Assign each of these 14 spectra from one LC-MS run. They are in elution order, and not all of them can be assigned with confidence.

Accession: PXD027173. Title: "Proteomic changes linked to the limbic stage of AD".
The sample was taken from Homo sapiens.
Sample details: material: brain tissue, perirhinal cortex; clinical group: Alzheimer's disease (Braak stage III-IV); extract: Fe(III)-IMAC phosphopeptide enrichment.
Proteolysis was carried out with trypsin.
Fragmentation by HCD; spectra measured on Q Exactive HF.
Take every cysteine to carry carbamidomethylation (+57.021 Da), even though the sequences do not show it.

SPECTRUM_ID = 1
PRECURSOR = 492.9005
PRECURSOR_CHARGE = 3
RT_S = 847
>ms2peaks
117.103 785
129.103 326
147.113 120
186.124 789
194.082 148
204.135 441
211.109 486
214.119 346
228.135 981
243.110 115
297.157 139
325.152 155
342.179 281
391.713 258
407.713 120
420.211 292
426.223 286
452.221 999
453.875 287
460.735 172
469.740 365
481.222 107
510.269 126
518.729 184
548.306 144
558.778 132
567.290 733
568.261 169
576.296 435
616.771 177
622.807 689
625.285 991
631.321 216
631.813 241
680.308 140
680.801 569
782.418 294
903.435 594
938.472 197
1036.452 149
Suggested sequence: VQNVSS[Phospho]PHKSEGK (confident)
Formula: C58H98N19O24P
Error: +1.8 ppm
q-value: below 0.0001
Neutral mass: 1475.680 Da
Peak identities: y1 = 147.113, y2 = 204.135, y4 = 420.211, y5 = 548.306, y7 = 782.418, y7++ = 391.713, y9 = 1036.452, y9++ = 518.729, y10++ = 568.261, y11++ = 625.285, b2 = 228.135, b3 = 342.179, y1-H2O = 129.103, y2-H2O = 186.124, y8-H3PO4++ = 426.223, y9-H3PO4 = 938.472, y9-H3PO4++ = 469.740, y11-H3PO4++ = 576.296, y11-NH3++ = 616.771, y12-H2O++ = 680.308, y12-NH3++ = 680.801, b2-NH3 = 211.109, b3-NH3 = 325.152, b5-H2O = 510.269, int. NV = 214.119, int. QN = 243.110

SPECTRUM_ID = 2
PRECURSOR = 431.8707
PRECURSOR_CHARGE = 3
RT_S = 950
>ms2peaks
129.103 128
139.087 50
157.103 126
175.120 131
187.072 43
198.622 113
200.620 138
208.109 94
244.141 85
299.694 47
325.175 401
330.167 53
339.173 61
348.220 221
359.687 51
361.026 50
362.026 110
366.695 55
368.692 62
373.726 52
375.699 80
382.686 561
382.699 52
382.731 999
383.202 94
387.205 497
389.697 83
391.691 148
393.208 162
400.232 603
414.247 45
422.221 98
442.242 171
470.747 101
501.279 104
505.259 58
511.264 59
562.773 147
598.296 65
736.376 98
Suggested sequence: RSPTS[Phospho]SPTPQR (likely) / RSPTSS[Phospho]PTPQR (unlikely)
Neutral mass: 1292.590 Da
Peak identities, taking the likeliest candidate: y1 = 175.120, y3 = 400.232, y3++ = 200.620, y4 = 501.279, b2 = 244.141, b4 = 442.242, y3-NH3 = 383.202, b5-H3PO4 = 511.264, b6-H3PO4 = 598.296, a4 = 414.247

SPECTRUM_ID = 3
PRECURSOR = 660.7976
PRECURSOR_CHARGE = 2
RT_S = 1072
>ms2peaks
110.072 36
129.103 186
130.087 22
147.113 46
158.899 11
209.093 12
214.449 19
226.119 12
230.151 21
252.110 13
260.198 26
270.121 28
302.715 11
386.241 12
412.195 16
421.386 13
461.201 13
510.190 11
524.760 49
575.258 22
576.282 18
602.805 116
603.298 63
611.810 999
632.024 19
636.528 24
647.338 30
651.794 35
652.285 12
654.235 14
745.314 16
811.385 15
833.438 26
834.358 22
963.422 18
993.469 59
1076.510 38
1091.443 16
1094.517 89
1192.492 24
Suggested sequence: KTCSVSSSGS[Phospho]IK (possible) / KTCSVSSS[Phospho]GSIK (unlikely) / KTCSVSS[Phospho]SGSIK (unlikely) / KTCSVS[Phospho]SSGSIK (unlikely)
Neutral mass: 1319.581 Da
Peak identities, taking the likeliest candidate: y1 = 147.113, y2 = 260.198, y7 = 745.314, y10 = 1091.443, y11 = 1192.492, b2 = 230.151, b5 = 576.282, y1-H2O = 129.103, y1-NH3 = 130.087, y4-H3PO4 = 386.241, y7-H3PO4 = 647.338, y9-H3PO4 = 833.438, y10-H3PO4 = 993.469, y11-H3PO4 = 1094.517, b10-H3PO4 = 963.422, b11-H3PO4 = 1076.510, p-H3PO4++ = 611.810, p-H2O++ = 651.794, p-NH3++ = 652.285

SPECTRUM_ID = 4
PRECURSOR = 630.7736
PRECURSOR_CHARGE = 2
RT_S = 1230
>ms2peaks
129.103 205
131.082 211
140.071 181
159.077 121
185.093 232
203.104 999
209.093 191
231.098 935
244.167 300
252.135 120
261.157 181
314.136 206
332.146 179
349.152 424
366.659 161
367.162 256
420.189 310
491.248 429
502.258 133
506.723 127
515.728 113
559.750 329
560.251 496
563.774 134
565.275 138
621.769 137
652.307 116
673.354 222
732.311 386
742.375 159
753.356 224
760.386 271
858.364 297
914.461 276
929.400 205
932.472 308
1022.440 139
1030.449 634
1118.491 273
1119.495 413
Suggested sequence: TETAST[Phospho]VTENK (likely) / TETAS[Phospho]TVTENK (unlikely)
Neutral mass: 1259.533 Da
Peak identities, taking the likeliest candidate: y2 = 261.157, y4 = 491.248, y7 = 858.364, y8 = 929.400, y9 = 1030.449, y9++ = 515.728, b2 = 231.098, b3 = 332.146, y1-H2O = 129.103, y6-H3PO4 = 673.354, y7-H3PO4 = 760.386, y9-H3PO4 = 932.472, y9-H2O++ = 506.723, b3-H2O = 314.136, a2 = 203.104, p-H2O++ = 621.769, int. AS-CO = 131.082, int. AS = 159.077

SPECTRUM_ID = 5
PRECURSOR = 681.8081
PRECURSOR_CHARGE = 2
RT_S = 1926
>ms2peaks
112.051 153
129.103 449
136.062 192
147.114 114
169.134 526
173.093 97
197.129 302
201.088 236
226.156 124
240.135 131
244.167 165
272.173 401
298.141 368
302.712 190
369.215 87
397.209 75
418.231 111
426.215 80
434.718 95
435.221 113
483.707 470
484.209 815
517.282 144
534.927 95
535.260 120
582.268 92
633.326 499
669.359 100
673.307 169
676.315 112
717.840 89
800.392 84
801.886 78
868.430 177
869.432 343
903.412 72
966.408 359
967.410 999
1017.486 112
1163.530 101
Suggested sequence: AEPVPGGQTSS[Phospho]PR (likely) / AEPVPGGQTS[Phospho]SPR (unlikely)
Neutral mass: 1361.602 Da
Peak identities, taking the likeliest candidate: y2 = 272.173, y9 = 966.408, y9++ = 483.707, b2 = 201.088, b3 = 298.141, b4 = 397.209, y9-H3PO4 = 868.430, y9-H3PO4++ = 434.718, a2 = 173.093, a4 = 369.215

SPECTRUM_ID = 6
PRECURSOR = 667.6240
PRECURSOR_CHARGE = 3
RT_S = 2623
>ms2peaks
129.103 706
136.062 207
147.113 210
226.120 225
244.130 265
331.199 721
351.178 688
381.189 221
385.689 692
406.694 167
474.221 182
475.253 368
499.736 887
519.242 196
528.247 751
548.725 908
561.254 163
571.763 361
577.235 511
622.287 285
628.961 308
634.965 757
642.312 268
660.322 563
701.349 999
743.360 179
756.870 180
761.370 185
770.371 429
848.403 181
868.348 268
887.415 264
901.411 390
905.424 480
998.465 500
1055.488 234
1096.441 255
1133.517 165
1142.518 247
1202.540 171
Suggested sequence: DKTESVTSGPMS[Phospho]PEGSPSK (confident)
Formula: C78H130N21O36PS
Error: +2.8 ppm
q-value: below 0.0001
Neutral mass: 1999.850 Da
Peak identities: y1 = 147.113, y3 = 331.199, y5 = 475.253, y7 = 701.349, y7++ = 351.178, y8 = 868.348, y10 = 1096.441, y10++ = 548.725, y11++ = 577.235, b2 = 244.130, b4 = 474.221, b5 = 561.254, b6 = 660.322, b7 = 761.370, b7++ = 381.189, b8 = 848.403, b9 = 905.424, b11 = 1133.517, y1-H2O = 129.103, y8-H3PO4 = 770.371, y8-H3PO4++ = 385.689, y9-H3PO4 = 901.411, y10-H3PO4 = 998.465, y10-H3PO4++ = 499.736, y11-H3PO4 = 1055.488, y11-H3PO4++ = 528.247, y12-H3PO4 = 1142.518, y12-H3PO4++ = 571.763, y13-H3PO4++ = 622.287, b2-H2O = 226.120, b6-H2O = 642.312, b7-H2O = 743.360, b9-H2O = 887.415, b12-H3PO4 = 1202.540, p-H3PO4+++ = 634.965

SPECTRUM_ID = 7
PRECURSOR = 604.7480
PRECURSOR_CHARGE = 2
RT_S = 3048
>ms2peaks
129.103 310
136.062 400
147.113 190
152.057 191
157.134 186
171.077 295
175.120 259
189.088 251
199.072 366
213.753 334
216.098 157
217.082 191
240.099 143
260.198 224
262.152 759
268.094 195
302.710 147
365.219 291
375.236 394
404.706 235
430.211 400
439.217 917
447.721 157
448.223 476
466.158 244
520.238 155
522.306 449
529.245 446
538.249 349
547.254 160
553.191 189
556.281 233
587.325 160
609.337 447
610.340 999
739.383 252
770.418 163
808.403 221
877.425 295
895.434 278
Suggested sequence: ESSS[Phospho]ESFISR (likely) / ESS[Phospho]SESFISR (unlikely)
Neutral mass: 1207.481 Da
Peak identities, taking the likeliest candidate: y1 = 175.120, y2 = 262.152, y3 = 375.236, y4 = 522.306, y5 = 609.337, b2 = 217.082, y8-H3PO4++ = 447.721, b2-H2O = 199.072, a2 = 189.088

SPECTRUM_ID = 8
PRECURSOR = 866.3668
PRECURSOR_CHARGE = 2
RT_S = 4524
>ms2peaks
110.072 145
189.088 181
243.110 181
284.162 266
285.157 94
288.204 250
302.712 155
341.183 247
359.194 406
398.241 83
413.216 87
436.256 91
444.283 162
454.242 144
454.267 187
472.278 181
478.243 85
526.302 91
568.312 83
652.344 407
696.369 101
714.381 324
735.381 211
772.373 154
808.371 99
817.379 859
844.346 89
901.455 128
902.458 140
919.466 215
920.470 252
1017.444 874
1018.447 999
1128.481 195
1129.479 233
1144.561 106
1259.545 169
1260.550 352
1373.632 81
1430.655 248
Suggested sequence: HS[Phospho]TSDLSDATFSDIR (unlikely) / HSTS[Phospho]DLSDATFSDIR (unlikely) / HSTSDLS[Phospho]DATFSDIR (unlikely)
Neutral mass: 1730.719 Da
Peak identities, taking the likeliest candidate: y2 = 288.204, p-H3PO4++ = 817.379, Imm-H = 110.072

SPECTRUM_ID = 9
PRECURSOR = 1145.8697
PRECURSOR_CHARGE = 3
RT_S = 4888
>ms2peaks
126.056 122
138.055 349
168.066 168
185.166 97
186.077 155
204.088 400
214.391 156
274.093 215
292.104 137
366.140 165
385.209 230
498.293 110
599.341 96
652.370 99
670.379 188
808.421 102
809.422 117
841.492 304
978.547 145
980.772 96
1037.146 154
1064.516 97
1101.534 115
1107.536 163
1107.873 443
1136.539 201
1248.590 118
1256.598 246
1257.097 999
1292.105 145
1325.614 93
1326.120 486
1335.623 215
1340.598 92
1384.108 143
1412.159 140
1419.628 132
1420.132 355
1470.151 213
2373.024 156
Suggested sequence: VLDGLTASS[Phospho]PGSGSSSGSNSGGGAGSGSVHPAGTAGVLR (possible) / VLDGLTAS[Phospho]SPGSGSSSGSNSGGGAGSGSVHPAGTAGVLR (unlikely)
Neutral mass: 3434.587 Da
Peak identities, taking the likeliest candidate: y9 = 841.492, y10 = 978.547, y26++ = 1107.536, y30++ = 1256.598, b4 = 385.209, b5 = 498.293, b6 = 599.341, b7 = 670.379, b7-H2O = 652.370, b34-H3PO4++ = 1412.159, a2 = 185.166

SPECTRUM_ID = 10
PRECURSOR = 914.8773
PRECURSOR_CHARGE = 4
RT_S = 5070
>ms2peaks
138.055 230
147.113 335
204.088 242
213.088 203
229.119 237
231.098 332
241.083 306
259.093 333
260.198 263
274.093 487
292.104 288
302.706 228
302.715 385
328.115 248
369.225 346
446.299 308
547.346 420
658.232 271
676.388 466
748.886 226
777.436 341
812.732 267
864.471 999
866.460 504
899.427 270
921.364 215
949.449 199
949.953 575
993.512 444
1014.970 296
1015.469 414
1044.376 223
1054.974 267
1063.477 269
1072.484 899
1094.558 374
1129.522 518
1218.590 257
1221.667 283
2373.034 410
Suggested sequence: ES[Phospho]ESDQEQEEEIDMTSEKNDETESTETSVLK (possible) / ESES[Phospho]DQEQEEEIDMTSEKNDETESTETSVLK (possible)
Neutral mass: 3655.480 Da
Peak identities, taking the likeliest candidate: y1 = 147.113, y2 = 260.198, y4 = 446.299, y5 = 547.346, y6 = 676.388, y7 = 777.436, y8 = 864.471, y9 = 993.512, y10 = 1094.558, y17++ = 949.449, y18++ = 1014.970, y19++ = 1072.484, y19-H2O++ = 1063.477, b3-H3PO4 = 328.115, b6-H3PO4 = 658.232, b9-H3PO4 = 1044.376, int. ET-H2O = 213.088, int. ID = 229.119, int. ET = 231.098, int. EE-H2O = 241.083, int. EE = 259.093, y18++ iso1 = 1015.469

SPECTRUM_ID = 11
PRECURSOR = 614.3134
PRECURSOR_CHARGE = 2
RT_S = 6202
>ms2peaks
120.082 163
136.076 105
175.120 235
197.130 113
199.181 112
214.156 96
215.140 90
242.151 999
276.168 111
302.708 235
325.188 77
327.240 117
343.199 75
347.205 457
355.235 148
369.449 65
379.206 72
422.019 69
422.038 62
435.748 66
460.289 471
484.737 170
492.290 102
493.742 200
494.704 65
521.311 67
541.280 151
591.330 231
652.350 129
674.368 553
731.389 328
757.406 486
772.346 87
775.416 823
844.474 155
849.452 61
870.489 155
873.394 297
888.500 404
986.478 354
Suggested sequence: GAILTT[Phospho]MLATR (confident)
Formula: C49H91N14O18PS
Error: +2.3 ppm
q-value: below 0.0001
Neutral mass: 1226.612 Da
Peak identities: y1 = 175.120, y2 = 276.168, y3 = 347.205, y4 = 460.289, y5 = 591.330, y6 = 772.346, y7 = 873.394, y8 = 986.478, y8++ = 493.742, b3 = 242.151, b4 = 355.235, y6-H3PO4 = 674.368, y7-H3PO4 = 775.416, y8-H3PO4 = 888.500, y8-H2O++ = 484.737, y9-H2O++ = 541.280, a3 = 214.156, a4 = 327.240, int. LT-H2O = 197.130, int. LT = 215.140

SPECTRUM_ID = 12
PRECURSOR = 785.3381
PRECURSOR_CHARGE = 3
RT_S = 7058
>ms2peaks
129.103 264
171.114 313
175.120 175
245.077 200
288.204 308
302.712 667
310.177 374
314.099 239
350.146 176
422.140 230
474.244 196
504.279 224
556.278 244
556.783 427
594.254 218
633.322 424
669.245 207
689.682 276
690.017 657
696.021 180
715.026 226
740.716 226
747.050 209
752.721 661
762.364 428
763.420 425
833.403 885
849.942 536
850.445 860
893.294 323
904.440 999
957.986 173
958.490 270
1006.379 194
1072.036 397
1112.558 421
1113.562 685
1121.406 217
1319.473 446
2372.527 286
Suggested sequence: T[Phospho]PATPDDDLDESLAAEESELR (likely) / TPAT[Phospho]PDDDLDESLAAEESELR (unlikely)
Neutral mass: 2352.992 Da
Peak identities, taking the likeliest candidate: y1 = 175.120, y2 = 288.204, y4 = 504.279, y5 = 633.322, y6 = 762.364, y7 = 833.403, y8 = 904.440, b8 = 893.294, b9 = 1006.379, b10 = 1121.406, b12-H2O = 1319.473

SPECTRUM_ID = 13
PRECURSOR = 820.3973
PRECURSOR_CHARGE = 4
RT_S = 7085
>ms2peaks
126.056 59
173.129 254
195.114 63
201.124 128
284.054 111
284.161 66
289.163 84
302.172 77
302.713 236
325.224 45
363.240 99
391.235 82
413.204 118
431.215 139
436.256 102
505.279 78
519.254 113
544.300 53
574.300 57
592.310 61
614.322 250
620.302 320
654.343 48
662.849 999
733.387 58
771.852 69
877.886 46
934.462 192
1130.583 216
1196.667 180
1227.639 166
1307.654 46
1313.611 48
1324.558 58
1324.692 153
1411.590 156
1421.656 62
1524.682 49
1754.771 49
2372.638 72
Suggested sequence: SLTEISTDFDRSS[Phospho]PPLQPPPVNSLTTENR (possible) / SLTEISTDFDRS[Phospho]SPPLQPPPVNSLTTENR (unlikely) / SLTEIS[Phospho]TDFDRSSPPLQPPPVNSLTTENR (unlikely) / SLTEIST[Phospho]DFDRSSPPLQPPPVNSLTTENR (unlikely)
Neutral mass: 3277.560 Da
Peak identities, taking the likeliest candidate: y2 = 289.163, y4 = 519.254, y5 = 620.302, y6 = 733.387, y8 = 934.462, y10 = 1130.583, y11 = 1227.639, y11++ = 614.322, y12 = 1324.692, y12++ = 662.849, b2 = 201.124, b3 = 302.172, b4 = 431.215, b5 = 544.300, y12-NH3 = 1307.654, b3-H2O = 284.161, b4-H2O = 413.204, b13-H3PO4 = 1421.656, a2 = 173.129, int. PP = 195.114, int. PPPV = 391.235, int. PPLQ = 436.256, int. PPPVN = 505.279, int. PPPVNS = 592.310

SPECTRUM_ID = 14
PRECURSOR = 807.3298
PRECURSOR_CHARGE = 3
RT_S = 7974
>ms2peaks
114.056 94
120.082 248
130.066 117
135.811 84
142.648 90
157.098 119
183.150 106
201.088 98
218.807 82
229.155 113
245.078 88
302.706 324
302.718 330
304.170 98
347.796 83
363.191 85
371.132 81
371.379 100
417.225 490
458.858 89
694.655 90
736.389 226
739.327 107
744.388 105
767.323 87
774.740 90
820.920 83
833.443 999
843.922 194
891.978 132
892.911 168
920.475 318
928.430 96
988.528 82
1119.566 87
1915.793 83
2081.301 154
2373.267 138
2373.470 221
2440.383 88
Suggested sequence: [Acetyl]-ASGDDS[Phospho]PIFEDDESPPYSLEK (probable)
Formula: C101H147N22O45P
Error: +2.0 ppm
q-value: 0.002
Neutral mass: 2418.968 Da
Peak identities: y6 = 736.389, y7 = 833.443, y7++ = 417.225, y8 = 920.475, b1 = 114.056, b2 = 201.088, y16-NH3 = 1915.793, b8-H3PO4 = 767.323, int. ED = 245.078, Imm-F = 120.082